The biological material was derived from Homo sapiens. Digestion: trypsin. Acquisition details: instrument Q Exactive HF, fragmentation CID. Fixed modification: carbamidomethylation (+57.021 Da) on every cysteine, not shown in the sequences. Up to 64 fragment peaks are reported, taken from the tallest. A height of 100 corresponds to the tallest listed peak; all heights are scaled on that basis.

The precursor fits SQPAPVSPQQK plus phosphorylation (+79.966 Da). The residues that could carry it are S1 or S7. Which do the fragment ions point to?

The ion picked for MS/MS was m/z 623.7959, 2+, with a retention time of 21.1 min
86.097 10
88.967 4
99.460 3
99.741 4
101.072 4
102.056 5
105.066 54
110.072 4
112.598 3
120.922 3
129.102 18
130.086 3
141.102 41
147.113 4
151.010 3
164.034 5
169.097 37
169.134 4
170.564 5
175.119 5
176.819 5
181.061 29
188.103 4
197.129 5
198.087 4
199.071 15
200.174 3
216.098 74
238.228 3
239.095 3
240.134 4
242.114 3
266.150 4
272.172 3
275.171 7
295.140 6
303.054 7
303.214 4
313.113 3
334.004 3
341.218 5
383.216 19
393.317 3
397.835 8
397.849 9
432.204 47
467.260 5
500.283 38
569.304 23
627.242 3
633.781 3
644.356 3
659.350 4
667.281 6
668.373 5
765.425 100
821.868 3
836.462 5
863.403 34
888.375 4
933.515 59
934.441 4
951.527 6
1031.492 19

The site is S7, and the peptide is written SQPAPVS(+79.97)PQQK. For b(2) at 216.098, y(7) 2+ at 432.204 and y(7) at 863.403, S7 gives a match and placement on S1 gives none.

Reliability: 0.99
Interpreted peaks: 765.425 (y(7)-H3PO4), 216.098 (b(2)), 933.515 (y(9)-H3PO4), 432.204 (y(7) 2+), 141.102 (PA-CO internal), 500.283 (y(4)), 169.097 (PA internal), 863.403 (y(7)), 569.304 (y(5)-H3PO4), 383.216 (y(7)-H3PO4 2+), 1031.492 (y(9)), 129.102 (y(1)-H2O), 199.071 (b(2)-NH3), 275.171 (y(2)), 295.140 (b(3)-H2O), 667.281 (y(5)), 836.462 (y(8)-H3PO4), 668.373 (y(6)-H3PO4), 467.260 (y(9)-H3PO4 2+), 197.129 (PV internal), 147.113 (y(1)), 266.150 (PAP internal), 169.134 (PV-CO internal), 101.072 (imm(Q)), 188.103 (a(2)), 934.441 (y(8)), 198.087 (b(2)-H2O), 130.086 (y(1)-NH3)